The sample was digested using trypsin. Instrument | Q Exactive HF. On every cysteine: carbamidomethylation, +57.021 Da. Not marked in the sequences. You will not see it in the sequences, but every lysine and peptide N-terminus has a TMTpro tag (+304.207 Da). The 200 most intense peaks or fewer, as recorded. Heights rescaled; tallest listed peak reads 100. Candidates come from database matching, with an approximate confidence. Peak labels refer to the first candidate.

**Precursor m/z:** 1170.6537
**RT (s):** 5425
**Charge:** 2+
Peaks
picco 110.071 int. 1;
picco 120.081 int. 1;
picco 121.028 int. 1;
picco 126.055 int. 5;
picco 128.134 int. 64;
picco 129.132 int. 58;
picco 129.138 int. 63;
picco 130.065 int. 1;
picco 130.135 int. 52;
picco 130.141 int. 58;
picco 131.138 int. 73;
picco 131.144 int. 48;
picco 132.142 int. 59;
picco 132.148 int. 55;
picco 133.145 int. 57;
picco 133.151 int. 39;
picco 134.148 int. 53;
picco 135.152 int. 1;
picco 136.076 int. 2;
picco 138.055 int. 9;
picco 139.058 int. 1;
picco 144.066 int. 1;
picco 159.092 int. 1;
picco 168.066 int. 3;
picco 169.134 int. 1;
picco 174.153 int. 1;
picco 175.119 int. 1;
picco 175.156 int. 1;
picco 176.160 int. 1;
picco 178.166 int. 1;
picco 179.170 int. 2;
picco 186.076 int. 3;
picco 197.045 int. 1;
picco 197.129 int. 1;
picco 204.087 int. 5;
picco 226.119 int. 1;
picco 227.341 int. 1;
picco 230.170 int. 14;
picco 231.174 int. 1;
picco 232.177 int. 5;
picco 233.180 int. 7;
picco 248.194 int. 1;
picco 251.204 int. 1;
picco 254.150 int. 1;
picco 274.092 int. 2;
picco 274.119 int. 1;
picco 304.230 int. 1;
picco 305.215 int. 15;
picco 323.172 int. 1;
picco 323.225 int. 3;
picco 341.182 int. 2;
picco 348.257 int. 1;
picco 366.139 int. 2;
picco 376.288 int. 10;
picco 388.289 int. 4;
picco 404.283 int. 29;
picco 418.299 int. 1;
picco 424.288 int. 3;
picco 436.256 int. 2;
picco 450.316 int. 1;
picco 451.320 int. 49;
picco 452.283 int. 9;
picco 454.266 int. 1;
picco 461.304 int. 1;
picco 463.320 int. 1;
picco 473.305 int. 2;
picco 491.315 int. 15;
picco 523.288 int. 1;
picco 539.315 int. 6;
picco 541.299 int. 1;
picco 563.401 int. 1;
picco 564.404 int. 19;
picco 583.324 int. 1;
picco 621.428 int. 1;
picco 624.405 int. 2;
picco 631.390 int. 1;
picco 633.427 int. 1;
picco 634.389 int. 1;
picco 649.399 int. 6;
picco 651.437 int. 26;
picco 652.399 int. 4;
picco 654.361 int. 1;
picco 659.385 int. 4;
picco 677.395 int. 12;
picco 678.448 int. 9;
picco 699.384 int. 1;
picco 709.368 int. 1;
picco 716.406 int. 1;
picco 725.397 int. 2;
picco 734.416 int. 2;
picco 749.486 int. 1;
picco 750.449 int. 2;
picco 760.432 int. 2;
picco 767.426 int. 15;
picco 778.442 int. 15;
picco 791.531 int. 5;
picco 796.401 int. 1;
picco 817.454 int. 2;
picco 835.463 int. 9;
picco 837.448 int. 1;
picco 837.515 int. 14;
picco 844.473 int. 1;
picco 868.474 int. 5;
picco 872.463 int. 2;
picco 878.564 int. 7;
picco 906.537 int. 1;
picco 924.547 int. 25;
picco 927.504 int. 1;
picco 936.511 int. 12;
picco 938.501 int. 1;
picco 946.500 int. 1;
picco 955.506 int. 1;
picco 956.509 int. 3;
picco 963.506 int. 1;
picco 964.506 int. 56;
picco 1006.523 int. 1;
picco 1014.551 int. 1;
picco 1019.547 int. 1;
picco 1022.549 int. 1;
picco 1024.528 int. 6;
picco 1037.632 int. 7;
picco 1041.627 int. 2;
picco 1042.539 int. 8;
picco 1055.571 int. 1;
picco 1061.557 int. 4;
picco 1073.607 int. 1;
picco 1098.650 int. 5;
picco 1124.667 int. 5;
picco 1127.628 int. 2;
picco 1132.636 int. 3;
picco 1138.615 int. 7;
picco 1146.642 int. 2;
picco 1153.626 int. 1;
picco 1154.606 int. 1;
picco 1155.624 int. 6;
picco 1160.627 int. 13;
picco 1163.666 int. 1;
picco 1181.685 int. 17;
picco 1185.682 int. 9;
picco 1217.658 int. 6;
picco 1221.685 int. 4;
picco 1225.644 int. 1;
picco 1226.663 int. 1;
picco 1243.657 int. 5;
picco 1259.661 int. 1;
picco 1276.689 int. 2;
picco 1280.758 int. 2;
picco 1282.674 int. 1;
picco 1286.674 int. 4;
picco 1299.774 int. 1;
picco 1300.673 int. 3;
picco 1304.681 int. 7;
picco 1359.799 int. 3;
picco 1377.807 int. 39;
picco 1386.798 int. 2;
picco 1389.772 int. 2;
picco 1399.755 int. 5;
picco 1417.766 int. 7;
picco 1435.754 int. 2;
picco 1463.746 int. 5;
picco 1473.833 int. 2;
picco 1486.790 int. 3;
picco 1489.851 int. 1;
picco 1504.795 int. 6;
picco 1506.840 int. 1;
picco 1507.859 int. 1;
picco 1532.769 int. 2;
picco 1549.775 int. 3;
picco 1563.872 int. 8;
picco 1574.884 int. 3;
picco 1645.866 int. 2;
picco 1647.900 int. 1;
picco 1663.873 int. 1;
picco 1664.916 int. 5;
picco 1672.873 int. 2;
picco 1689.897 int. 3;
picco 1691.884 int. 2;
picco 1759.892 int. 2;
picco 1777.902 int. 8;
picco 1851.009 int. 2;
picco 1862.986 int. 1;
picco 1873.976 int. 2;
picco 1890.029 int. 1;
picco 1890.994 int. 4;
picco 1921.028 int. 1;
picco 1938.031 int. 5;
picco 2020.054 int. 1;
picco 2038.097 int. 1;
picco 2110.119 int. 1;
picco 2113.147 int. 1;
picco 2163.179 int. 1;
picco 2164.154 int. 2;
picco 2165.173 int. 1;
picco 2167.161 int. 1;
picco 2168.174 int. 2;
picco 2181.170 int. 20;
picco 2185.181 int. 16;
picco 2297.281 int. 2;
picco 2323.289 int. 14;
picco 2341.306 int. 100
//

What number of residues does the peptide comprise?
The peptide has 16 residues.

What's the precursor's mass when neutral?
It is 2339.293 Da, since (m/z − 1.00728) × 2 gives that value.

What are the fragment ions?
120.081 = immonium F, 128.134 = reporter ion, 129.132 = reporter ion, 129.138 = reporter ion, 130.135 = reporter ion, 130.141 = reporter ion, 131.138 = reporter ion, 131.144 = reporter ion, 132.142 = reporter ion, 132.148 = reporter ion, 133.145 = reporter ion, 133.151 = reporter ion, 134.148 = reporter ion, 135.152 = reporter ion, 136.076 = immonium Y, 305.215 = intact tag, 424.288 = a1, 451.320 = y1, 452.283 = b1, 539.315 = b2, 564.404 = y2, 624.405 = a3, 634.389 = b3-H2O, 652.399 = b3, 678.448 = y3, 767.426 = b4, 778.442 = y12-H2O^2+, 791.531 = y4, 868.474 = b5, 878.564 = y5, 955.506 = b6, 1024.528 = b7-H2O, 1041.627 = y6, 1042.539 = b7, 1098.650 = y7, 1127.628 = a8, 1155.624 = b8, 1185.682 = y8, 1280.758 = y9-H2O, 1549.775 = b12

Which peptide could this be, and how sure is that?
FSIDTSSISGYSLNIK
How sure: near certain

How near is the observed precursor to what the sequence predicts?
Calculated m/z: 1170.6508; error: +2.5 ppm.